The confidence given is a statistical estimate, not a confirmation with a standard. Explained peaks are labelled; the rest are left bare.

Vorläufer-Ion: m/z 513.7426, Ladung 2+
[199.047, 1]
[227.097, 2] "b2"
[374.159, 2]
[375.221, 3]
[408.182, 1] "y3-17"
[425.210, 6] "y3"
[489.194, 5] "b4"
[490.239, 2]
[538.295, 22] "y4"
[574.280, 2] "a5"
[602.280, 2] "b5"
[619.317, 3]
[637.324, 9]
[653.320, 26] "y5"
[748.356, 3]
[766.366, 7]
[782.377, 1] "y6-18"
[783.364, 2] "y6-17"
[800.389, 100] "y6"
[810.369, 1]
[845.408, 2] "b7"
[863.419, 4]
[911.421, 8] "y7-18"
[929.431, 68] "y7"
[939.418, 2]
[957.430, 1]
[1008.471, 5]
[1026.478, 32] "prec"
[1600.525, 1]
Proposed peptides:
1) PEFDLSRY | 99%
Precursor error: -10.9 ppm; Share of listed intensity explained: 86%; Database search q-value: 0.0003; From protein: Prostacyclin synthase (PTGIS, Q16647); Position in protein: 474-481

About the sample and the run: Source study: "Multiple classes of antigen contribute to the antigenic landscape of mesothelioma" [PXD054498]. The sample was taken from Homo sapiens. Experimental condition: material: pleural effusion cells; clinical group: epithelioid malignant pleural mesothelioma; extract: HLA class I peptides (W6/32 immunoprecipitation). Prep note: protease digestion skipped. The instrument was Bruker Daltonics timsTOF series.